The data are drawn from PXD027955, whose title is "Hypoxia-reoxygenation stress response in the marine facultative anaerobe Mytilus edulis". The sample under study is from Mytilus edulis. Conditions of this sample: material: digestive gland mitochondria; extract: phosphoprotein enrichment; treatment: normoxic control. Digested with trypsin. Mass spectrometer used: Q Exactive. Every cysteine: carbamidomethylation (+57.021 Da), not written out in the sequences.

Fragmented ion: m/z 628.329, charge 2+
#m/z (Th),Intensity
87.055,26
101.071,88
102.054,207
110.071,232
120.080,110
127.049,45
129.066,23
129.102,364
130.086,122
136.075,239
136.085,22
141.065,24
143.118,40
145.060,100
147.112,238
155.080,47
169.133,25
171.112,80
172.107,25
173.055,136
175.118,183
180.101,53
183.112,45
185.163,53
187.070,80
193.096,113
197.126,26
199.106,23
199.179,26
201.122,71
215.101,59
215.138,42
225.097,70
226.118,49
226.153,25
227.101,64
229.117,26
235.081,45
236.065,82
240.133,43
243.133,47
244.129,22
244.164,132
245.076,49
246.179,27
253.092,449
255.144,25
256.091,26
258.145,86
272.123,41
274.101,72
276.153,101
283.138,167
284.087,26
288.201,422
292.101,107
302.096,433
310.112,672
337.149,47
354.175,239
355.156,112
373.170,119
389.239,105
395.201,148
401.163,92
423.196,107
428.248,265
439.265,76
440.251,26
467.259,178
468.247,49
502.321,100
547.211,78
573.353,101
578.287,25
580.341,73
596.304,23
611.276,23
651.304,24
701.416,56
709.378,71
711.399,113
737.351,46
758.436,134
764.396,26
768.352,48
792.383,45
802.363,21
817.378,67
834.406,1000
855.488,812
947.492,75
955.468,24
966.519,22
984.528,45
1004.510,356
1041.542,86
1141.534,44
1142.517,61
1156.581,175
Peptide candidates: {"VN(deam)GEPGQAILEK": 0.99}
PTMs: deamidation on N2; Molecular formula: C54H90N14O20; Calculated monoisotopic mass: 1254.6456 Da; Cleavages seen: 11 of 11; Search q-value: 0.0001; Order not shown by the fragments: none
Explained peaks: 101.071 immonium Q; 102.054 immonium E; 129.102 y1-H2O; 130.086 y1-NH3; 147.112 y1; 215.101 b2; 244.129 a3; 258.145 y2-H2O; 272.123 b3; 276.153 y2; 283.138 int. PGQ; 284.087 int. N(deam)GE-H2O; 302.096 int. N(deam)GE; 354.175 int. PGQA; 373.170 a4; 389.239 y3; 401.163 b4; 428.248 y8++; 467.259 int. PGQAI; 502.321 y4; 573.353 y5; 580.341 int. PGQAIL; 701.416 y6; 758.436 y7; 855.488 y8; 966.519 y9-H2O; 984.528 y9; 1041.542 y10; 1156.581 y11